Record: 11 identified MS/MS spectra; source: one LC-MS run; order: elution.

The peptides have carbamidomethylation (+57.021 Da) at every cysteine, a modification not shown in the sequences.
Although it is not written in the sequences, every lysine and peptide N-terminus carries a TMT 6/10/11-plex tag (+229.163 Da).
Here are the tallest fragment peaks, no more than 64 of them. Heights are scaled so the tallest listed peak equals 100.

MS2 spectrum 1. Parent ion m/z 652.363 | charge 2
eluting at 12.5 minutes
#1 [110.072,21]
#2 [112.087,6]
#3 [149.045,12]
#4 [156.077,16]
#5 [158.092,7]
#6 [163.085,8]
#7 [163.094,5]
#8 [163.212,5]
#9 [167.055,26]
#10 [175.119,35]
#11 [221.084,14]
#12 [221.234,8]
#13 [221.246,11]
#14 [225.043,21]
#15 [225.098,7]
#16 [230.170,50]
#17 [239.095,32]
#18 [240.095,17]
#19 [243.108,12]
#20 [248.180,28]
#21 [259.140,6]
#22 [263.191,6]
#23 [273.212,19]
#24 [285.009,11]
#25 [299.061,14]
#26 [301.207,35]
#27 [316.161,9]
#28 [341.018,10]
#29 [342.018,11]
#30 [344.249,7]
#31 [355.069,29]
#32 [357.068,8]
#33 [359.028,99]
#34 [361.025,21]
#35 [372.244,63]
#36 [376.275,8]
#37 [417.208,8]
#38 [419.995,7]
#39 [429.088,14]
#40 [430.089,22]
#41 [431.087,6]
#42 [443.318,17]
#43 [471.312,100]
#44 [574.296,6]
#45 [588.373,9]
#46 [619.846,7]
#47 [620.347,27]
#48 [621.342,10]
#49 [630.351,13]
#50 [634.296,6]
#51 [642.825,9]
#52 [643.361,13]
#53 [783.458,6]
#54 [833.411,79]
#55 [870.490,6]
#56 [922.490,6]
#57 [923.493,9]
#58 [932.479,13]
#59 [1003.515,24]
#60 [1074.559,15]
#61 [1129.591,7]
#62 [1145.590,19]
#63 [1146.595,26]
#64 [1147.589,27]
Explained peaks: y1 +R = 175.12, y9 = 833.41, y9++ = 417.21, y10 +V = 932.48, y11 +A = 1003.52, b1 +A = 301.21, b2 +A = 372.24, b3 +V = 471.31, b7 = 783.46, b8 +S = 870.49, y1-NH3 = 158.09, y2-NH3 = 259.14, y3-NH3 = 316.16, y6-H2O = 574.30, a1 = 273.21, a2 = 344.25, a3 = 443.32, p-H2O++ = 643.36, imm. R-NH3 = 112.09, cleaved tag = 230.17
Leading candidate: AAVPSGASTGTR
Match confidence: 99%
Elemental formula: C51[13C]4H95N16[15N]O19
Organism: Oceanidesulfovibrio marinus

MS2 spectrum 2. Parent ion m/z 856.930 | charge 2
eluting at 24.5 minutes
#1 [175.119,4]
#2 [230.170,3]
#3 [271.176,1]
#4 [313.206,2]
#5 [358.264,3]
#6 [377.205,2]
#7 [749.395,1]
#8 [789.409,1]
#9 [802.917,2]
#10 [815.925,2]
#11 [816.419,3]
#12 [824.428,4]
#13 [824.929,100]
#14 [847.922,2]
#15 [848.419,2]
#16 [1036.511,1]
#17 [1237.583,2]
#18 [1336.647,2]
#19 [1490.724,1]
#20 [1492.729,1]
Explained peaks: y1 +R = 175.12, y7 = 749.40, y10 +GTE = 1036.51, y12 +NS = 1237.58, y13 +V = 1336.65, b1 +M(+15.99) = 377.21, y2-NH3 = 271.18, p-CH4SO++ = 824.93, p-H2O++ = 847.92, p-NH3++ = 848.42, cleaved tag = 230.17
Leading candidate: M(+15.99)VNSGTEATMSALR
Match confidence: 90%
Elemental formula: C66[13C]4H122N19[15N]O25S2
Organism: Oceanidesulfovibrio marinus

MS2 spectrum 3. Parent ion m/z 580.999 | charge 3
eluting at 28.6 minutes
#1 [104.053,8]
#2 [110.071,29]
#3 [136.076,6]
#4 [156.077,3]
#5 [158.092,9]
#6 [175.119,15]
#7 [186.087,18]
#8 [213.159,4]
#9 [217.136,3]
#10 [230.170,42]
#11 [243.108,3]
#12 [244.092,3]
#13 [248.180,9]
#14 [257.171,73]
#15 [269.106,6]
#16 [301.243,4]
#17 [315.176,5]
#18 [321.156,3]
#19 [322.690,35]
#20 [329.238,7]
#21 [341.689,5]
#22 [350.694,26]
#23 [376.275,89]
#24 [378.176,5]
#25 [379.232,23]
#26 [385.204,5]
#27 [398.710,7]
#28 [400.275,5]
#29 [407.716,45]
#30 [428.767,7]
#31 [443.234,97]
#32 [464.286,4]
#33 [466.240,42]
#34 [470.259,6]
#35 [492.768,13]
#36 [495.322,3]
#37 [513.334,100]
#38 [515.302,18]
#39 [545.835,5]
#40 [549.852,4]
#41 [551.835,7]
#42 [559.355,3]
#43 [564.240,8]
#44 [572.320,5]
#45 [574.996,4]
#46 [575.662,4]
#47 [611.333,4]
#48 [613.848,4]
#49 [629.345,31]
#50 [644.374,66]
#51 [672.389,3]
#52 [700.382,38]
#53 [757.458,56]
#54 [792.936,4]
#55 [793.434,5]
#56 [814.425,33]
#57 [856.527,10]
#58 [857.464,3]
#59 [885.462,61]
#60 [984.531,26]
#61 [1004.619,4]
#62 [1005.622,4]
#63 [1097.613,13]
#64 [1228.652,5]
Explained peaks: y1 +K = 376.28, y2 +H = 513.33, y2++ = 257.17, y3 +M = 644.37, y3++ = 322.69, y4 +L = 757.46, y4++ = 379.23, y5 +V = 856.53, y5++ = 428.77, y6++ +A = 464.29, y10++ = 613.85, b1 +V = 329.24, b2 +A = 400.28, b3 +D = 515.30, b4 +G = 572.32, b5 +G = 629.35, b6 +A = 700.38, b7 +N = 814.43, b8 +A = 885.46, b9 +V = 984.53, b10 +L = 1097.61, b11 +M = 1228.65, y2-H2O = 495.32, b5-H2O = 611.33, a1 = 301.24, a6 = 672.39, a8 = 857.46, p-H2O+++ = 575.00, int AN-CO = 158.09, int AN = 186.09, int VL = 213.16, int GAN = 243.11, int ADG = 244.09, int MH = 269.11, imm. M = 104.05, imm. H = 110.07, cleaved tag = 230.17
Leading candidate: VADGGANAVLMHK
Match confidence: 99%
Elemental formula: C70[13C]8H131N19[15N]2O21S
Organism: Oceanidesulfovibrio marinus

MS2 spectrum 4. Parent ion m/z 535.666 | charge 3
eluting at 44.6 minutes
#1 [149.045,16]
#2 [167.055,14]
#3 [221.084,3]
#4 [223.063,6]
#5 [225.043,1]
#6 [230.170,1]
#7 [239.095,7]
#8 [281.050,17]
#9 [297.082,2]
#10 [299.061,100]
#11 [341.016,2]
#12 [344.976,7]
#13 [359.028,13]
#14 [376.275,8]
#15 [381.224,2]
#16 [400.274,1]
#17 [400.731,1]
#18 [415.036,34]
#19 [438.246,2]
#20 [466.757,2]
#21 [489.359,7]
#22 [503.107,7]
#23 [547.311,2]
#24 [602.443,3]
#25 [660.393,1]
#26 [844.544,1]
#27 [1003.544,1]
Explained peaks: y1 +K = 376.28, y2 +L = 489.36, y3 +L = 602.44, y7 = 844.54, b2 +GI = 400.27, b3 +M(+15.99) = 547.31, b4 +L = 660.39, b9 = 1003.54, cleaved tag = 230.17
Leading candidate: GIM(+15.99)LTGGGALLK
Match confidence: 90%
Elemental formula: C66[13C]8H131N15[15N]2O19S
Organism: Oceanidesulfovibrio marinus

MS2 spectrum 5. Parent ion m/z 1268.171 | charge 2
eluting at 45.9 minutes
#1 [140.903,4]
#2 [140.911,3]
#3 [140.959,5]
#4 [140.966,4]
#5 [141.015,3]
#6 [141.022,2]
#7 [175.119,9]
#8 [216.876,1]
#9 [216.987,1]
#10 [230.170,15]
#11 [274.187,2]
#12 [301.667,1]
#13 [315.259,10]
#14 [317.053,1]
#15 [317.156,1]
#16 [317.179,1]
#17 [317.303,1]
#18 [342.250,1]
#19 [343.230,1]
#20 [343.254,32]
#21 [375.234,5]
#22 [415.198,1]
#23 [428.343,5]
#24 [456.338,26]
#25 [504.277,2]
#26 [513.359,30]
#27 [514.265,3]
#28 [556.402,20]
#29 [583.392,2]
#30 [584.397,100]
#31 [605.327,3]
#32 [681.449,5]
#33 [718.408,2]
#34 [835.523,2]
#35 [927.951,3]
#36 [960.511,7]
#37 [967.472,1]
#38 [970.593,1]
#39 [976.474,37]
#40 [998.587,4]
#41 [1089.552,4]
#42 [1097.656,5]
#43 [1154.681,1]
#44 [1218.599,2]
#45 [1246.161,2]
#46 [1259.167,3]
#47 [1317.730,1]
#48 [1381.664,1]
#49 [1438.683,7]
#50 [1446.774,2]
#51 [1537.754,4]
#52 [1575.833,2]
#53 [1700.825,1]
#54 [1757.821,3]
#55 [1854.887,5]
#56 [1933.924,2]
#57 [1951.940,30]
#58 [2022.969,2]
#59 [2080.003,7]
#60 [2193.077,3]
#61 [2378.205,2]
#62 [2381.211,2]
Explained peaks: y1 +R = 175.12, y2 +V = 274.19, y3 +T = 375.23, y4 +E = 504.28, y5 +T = 605.33, y6 +L = 718.41, y9 +GGQ = 960.51, y10 +E = 1089.55, y11 +E = 1218.60, y12 +Y = 1381.66, y13 +G = 1438.68, y14 +V = 1537.75, y15 +Y = 1700.83, y16 +G = 1757.82, y17 +P = 1854.89, y17++ = 927.95, y18 +P = 1951.94, y18++ = 976.47, y19 +A = 2022.97, y20 +G = 2080.00, y21 +I = 2193.08, b1 +L = 343.25, b2 +I = 456.34, b3 +G = 513.36, b4 +A = 584.40, b5 +P = 681.45, b7 +PG = 835.52, b8 +Y = 998.59, b9 +V = 1097.66, b10 +G = 1154.68, b11 +Y = 1317.73, b12 +E = 1446.77, b13 +E = 1575.83, y18-H2O = 1933.92, y18-H2O++ = 967.47, a1 = 315.26, a2 = 428.34, a4 = 556.40, a8 = 970.59, p-H2O++ = 1259.17, int PPGY = 415.20, int PPGYV = 514.27, cleaved tag = 230.17
Leading candidate: LIGAPPGYVGYEEGGQLTETVR
Match confidence: 99%
Elemental formula: C111[13C]4H180N27[15N]O36
Organism: Oceanidesulfovibrio marinus

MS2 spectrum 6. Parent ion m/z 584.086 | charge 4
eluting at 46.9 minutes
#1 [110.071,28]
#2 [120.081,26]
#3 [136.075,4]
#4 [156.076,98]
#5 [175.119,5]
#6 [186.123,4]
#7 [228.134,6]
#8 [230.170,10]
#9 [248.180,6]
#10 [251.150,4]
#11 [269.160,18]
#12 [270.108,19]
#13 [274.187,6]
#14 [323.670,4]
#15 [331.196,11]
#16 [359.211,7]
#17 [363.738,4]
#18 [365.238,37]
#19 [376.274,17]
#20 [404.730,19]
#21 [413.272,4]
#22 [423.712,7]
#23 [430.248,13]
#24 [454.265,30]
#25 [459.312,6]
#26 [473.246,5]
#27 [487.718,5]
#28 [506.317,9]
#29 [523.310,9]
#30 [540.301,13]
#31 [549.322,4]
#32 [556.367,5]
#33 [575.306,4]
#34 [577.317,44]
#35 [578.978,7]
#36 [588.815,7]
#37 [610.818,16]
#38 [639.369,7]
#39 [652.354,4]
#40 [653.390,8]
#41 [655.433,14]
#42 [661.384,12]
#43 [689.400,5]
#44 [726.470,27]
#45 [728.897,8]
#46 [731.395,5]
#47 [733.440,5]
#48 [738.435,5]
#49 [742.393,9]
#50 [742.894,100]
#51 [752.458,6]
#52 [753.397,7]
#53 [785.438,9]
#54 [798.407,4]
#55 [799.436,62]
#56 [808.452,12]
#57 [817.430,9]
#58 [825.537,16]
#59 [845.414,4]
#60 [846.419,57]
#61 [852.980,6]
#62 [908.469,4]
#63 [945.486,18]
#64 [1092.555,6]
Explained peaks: y1 +K = 376.27, y2 +M(+15.99) = 523.31, y3 +E = 652.35, y4 +T = 753.40, b4 = 556.37, b5 +V = 655.43, b6 +A = 726.47, b7 +V = 825.54, y2-CH4SO = 459.31, y4-CH4SO = 689.40, cleaved tag = 230.17
Leading candidate: IVGGVAVINVGAATETEM(+15.99)K
Match confidence: 90%
Elemental formula: C96[13C]8H179N23[15N]2O32S
Organism: Oceanidesulfovibrio marinus

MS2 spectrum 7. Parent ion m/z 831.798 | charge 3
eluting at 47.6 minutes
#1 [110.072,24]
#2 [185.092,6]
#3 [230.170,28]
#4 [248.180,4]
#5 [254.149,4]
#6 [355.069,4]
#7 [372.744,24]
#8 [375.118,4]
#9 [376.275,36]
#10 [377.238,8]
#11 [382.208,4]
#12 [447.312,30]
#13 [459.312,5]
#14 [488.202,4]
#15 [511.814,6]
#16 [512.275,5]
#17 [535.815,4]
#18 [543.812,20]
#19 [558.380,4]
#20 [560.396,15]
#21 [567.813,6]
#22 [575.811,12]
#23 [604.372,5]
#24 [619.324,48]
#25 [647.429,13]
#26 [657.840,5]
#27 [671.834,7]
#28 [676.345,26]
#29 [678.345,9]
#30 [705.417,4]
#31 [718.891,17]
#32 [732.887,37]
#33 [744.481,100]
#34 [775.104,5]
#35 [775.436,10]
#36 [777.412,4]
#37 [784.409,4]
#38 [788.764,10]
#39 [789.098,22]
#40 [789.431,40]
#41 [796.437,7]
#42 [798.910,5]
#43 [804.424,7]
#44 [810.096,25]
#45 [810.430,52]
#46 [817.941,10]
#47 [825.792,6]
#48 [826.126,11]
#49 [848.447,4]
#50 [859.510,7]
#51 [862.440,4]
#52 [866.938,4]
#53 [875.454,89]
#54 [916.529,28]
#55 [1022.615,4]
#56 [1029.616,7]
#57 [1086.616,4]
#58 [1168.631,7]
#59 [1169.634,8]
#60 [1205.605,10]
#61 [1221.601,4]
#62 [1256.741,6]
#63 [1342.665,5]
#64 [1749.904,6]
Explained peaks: y1 +K = 376.28, y2 +A = 447.31, y3 +L = 560.40, y4 +S = 647.43, y5 +P = 744.48, y5++ = 372.74, y6 +D = 859.51, y7 +G = 916.53, y8 +L = 1029.62, y10 +NL = 1256.74, b6++ = 512.28, b8++ +VD = 619.32, b9++ +N = 676.35, b10++ +L = 732.89, b11++ +L = 789.43, b12++ +G = 817.94, b13 +D = 1749.90, b13++ = 875.45, b13-NH3++ = 866.94, p-H2O+++ = 825.79, p-NH3+++ = 826.13, int PS = 185.09, cleaved tag = 230.17
Leading candidate: YFRPTEVDNLLGDPSLAK
Match confidence: 99%
Elemental formula: C108[13C]8H183N25[15N]2O33
Organism: Oceanidesulfovibrio marinus
Probable co-eluting peptide: FWDVALEDHPGVQM(+15.99)VM(+15.99)K (3+, m/z 831.43): b3 = 678.35, b4 = 777.41, b5 = 848.45, b8 = 1205.61, b9 = 1342.67

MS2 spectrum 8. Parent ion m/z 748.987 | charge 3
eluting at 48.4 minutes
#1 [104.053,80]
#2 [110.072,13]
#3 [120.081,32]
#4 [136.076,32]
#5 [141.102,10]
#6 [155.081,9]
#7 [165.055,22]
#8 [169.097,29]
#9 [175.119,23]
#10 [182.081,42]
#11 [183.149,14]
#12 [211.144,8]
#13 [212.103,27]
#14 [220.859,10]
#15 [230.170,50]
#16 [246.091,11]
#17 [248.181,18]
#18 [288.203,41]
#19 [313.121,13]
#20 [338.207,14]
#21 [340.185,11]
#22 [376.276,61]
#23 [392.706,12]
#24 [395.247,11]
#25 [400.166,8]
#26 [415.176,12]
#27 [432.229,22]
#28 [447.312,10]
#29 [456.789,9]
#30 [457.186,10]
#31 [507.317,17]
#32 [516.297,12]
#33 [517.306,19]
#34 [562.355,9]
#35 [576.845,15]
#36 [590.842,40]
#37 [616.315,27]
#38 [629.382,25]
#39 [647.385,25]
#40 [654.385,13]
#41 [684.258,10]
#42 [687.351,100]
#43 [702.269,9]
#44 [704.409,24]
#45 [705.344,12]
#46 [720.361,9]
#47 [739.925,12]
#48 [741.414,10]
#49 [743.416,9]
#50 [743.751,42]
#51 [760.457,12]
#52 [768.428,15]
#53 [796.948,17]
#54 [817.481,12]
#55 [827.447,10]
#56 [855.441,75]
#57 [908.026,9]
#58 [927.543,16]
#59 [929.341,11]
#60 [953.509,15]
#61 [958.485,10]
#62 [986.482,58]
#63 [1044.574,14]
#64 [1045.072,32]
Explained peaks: y1 +Y = 182.08, y2 +M = 313.12, b4 = 616.32, b5 +A = 687.35, b7 +PA = 855.44, b8 +M = 986.48, a7 = 827.45, a8 = 958.49, int PGG = 212.10, int GGM = 246.09, int PGGMG = 400.17, int PGGMGG = 457.19, imm. M = 104.05, imm. Y = 136.08, cleaved tag = 230.17
Leading candidate: EEGAAPAMPGGMGGMGGMGGMY
Match confidence: 90%
Elemental formula: C89[13C]4H146N23[15N]O30S5
Organism: Oceanidesulfovibrio marinus

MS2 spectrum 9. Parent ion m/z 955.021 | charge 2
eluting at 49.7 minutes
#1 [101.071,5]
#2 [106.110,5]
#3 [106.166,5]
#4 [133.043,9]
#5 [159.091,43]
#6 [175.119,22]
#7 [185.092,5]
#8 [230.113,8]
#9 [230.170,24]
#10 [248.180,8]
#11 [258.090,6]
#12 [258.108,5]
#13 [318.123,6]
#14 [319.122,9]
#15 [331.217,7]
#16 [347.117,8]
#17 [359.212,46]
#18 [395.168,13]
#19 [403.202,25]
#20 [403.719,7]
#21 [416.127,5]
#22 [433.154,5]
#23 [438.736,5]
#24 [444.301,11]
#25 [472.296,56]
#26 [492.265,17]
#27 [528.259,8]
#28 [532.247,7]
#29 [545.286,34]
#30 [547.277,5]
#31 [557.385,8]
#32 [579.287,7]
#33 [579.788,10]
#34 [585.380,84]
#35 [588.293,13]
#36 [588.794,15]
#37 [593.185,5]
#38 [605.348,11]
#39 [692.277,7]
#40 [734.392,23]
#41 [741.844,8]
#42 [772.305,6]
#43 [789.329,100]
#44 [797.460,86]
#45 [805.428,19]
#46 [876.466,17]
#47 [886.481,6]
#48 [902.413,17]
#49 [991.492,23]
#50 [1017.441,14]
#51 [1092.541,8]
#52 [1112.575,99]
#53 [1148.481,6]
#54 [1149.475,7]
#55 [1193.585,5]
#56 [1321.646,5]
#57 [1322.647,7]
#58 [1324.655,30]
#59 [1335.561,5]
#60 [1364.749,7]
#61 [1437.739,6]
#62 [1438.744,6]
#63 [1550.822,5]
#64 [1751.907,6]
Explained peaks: y1 +R = 175.12, y4 +PIC = 545.29, y7 +VLE = 886.48, y9 +PE = 1112.58, y11 +PD = 1324.66, y12 +L = 1437.74, y13 +I = 1550.82, b1 +E = 359.21, b2 +I = 472.30, b3 +L = 585.38, b5 +PD = 797.46, b10 = 1364.75, y2-NH3 = 318.12, y4-NH3 = 528.26, a1 = 331.22, a2 = 444.30, a3 = 557.39, imm. C(cam) = 133.04, cleaved tag = 230.17, y12 13C = 1438.74
Leading candidate: EILPDPEVLEPICR
Match confidence: 99%
Elemental formula: C82[13C]4H142N19[15N]O26S

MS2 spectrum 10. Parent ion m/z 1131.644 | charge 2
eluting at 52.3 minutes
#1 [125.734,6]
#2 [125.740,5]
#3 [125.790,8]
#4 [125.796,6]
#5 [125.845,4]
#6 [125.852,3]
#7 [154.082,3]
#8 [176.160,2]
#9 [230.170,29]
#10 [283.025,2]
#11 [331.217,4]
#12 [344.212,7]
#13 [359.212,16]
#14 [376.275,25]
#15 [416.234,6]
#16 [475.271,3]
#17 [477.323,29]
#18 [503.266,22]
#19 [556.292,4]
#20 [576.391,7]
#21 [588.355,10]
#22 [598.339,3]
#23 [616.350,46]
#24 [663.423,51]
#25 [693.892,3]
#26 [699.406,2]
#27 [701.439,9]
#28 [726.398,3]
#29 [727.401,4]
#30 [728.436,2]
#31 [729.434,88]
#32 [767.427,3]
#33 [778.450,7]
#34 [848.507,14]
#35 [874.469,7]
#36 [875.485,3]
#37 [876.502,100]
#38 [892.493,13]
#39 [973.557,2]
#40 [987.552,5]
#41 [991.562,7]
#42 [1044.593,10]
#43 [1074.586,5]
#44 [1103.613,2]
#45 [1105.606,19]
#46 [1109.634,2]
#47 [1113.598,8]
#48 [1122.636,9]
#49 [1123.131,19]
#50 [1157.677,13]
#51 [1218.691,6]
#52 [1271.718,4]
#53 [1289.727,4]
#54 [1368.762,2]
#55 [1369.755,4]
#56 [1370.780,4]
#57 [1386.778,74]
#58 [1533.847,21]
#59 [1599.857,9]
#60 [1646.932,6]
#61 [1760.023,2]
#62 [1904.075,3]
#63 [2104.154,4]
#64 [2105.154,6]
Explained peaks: y1 +K = 376.28, y2 +T = 477.32, y3 +V = 576.39, y4 +S = 663.42, y5 +D = 778.45, y6 +N = 892.49, y7 +V = 991.56, y8 +N = 1105.61, y9 +I = 1218.69, y10 +A = 1289.73, y11 +P = 1386.78, y11++ = 693.89, y12 +F = 1533.85, y12++ = 767.43, y13 +L = 1646.93, y14 +L = 1760.02, y16 +GS = 1904.08, b1 +E = 359.21, b2 +G = 416.23, b3 +S = 503.27, b4 +L = 616.35, b5 +L = 729.43, b6 +F = 876.50, b7 +P = 973.56, b8 +A = 1044.59, b9 +I = 1157.68, b10 +N = 1271.72, b11 +V = 1370.78, b13 +ND = 1599.86, y11-H2O = 1368.76, y11-NH3 = 1369.76, b4-H2O = 598.34, a1 = 331.22, a3 = 475.27, a4 = 588.36, a5 = 701.44, a6 = 848.51, p-H2O++ = 1122.64, p-NH3++ = 1123.13, cleaved tag = 230.17
Leading candidate: EGSLLFPAINVNDSVTK
Match confidence: 99%
Elemental formula: C96[13C]8H170N22[15N]2O31
Organism: Oceanidesulfovibrio marinus

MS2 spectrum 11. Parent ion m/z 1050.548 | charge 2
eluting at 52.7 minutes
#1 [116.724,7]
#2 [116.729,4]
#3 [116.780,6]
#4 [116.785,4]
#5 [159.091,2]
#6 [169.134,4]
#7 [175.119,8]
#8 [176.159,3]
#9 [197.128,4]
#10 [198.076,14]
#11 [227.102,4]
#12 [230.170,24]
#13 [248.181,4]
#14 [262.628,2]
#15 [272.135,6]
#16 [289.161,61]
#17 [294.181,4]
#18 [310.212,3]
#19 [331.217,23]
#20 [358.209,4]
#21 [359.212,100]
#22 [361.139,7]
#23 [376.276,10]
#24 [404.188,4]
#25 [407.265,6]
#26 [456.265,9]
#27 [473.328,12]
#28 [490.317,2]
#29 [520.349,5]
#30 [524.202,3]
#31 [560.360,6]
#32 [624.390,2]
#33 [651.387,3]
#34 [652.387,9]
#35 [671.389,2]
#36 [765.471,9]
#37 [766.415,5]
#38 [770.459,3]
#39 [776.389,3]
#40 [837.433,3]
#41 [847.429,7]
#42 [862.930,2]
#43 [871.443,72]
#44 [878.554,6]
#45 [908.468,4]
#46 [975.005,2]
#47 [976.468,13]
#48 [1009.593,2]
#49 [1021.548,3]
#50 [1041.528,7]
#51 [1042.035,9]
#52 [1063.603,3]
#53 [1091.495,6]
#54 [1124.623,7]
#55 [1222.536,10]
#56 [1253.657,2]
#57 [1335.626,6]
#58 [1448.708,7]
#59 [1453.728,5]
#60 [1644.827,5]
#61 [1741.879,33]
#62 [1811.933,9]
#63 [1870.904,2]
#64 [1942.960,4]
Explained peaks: y1 +R = 175.12, y2 +N = 289.16, y3 +D = 404.19, y7 = 776.39, y8 +A = 847.43, y9 +E = 976.47, y10 +D = 1091.50, y11 +M = 1222.54, y12 +I = 1335.63, y13 +L = 1448.71, y15 +PV = 1644.83, y16 +P = 1741.88, y16++ = 871.44, b1 +E = 359.21, b2 +P = 456.27, b4 +PV = 652.39, b5 +L = 765.47, b6 +I = 878.55, b7 +M = 1009.59, b8 +D = 1124.62, b9 +E = 1253.66, b15 = 1811.93, y2-NH3 = 272.14, y16-NH3++ = 862.93, a1 = 331.22, a4 = 624.39, p-NH3++ = 1042.04, int PV-CO = 169.13, int PV = 197.13, int PPV = 294.18, int PVL = 310.21, int PPVL = 407.27, int PPVLI = 520.35, int PPVLIM = 651.39, cleaved tag = 230.17
Leading candidate: EPPVLIMDEATSALDNR
Match confidence: 99%
Elemental formula: C87[13C]4H151N22[15N]O31S
Organism: Oceanidesulfovibrio marinus

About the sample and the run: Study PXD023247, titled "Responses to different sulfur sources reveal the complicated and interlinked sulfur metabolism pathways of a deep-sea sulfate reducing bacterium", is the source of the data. The material is from Oceanidesulfovibrio marinus. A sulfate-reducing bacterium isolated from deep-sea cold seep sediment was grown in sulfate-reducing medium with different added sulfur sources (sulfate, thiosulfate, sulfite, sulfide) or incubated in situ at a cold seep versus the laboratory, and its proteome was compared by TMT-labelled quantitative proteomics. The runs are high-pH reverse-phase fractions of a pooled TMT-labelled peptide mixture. Sample conditions: run type: fraction series; strain: CS1; material: cells. Digestion was done with trypsin. The fragmentation method was HCD, and the measurements were made on Q Exactive Plus.